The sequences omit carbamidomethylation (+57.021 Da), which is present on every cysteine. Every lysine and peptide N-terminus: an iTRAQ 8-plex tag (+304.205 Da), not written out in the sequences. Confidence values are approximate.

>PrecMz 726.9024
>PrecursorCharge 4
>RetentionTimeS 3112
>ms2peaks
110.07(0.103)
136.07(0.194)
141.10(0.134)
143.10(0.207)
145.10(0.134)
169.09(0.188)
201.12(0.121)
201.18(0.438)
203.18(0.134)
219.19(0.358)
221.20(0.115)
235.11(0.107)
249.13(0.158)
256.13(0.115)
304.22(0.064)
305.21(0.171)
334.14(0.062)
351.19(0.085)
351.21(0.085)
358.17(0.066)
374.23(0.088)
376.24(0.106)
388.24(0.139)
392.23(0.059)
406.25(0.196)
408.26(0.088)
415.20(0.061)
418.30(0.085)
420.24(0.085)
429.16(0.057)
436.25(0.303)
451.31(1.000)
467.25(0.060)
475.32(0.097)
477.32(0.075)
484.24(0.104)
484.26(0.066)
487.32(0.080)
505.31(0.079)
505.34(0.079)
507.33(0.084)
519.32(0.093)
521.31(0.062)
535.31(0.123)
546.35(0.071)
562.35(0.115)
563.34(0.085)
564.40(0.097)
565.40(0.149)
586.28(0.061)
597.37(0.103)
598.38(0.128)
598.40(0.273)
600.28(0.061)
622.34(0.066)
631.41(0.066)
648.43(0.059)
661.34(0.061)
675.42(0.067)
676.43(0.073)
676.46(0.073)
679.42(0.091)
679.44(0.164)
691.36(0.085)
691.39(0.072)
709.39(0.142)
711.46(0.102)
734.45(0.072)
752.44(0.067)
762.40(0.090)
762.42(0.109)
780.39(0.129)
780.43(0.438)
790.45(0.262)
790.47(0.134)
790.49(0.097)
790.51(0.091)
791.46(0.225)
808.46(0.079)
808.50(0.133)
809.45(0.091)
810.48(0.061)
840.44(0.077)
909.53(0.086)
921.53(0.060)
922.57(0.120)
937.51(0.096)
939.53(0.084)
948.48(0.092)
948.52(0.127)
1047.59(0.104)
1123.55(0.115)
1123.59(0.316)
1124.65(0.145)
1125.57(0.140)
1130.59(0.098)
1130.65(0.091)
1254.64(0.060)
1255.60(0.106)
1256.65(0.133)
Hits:
* MVSSAPAVTLPASLDFNTSIFK | 90%
Elemental formula: C118[13C]14H214N30[15N]2O38S
Precursor error: -4.2 ppm
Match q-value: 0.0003
Protein: Ketol-acid reductoisomerase, chloroplastic (Ahy_B03g066672, A0A445A4W1)
Taxon: Arachis hypogaea
Order not fixed by the main ion series: P6-A7, T9-S19
Identified fragments: 451.31: y1, 598.38: y2, 711.46: y3, 436.25: b1, 535.31: b2, 622.34: b3, 709.39: b4, 780.43: b5, 948.52: b7, 1047.59: b8, 691.36: b4-H2O, 762.42: b5-H2O, 1130.59: b9-H2O, 408.26: a1, 507.33: a2, 256.13: int. SAP, 484.24: int. PASLD, 305.21: tag ion

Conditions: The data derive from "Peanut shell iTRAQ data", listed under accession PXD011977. Organism of origin: Arachis hypogaea. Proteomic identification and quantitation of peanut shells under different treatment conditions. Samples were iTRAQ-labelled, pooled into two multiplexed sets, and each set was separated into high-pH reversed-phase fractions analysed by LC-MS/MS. Recorded for this sample: run type: fraction series; material: shell; extract: high-pH reversed-phase peptide fraction; itraq channels: mixed treatment conditions. Enzyme used for proteolysis: trypsin. The data come from TripleTOF 5600.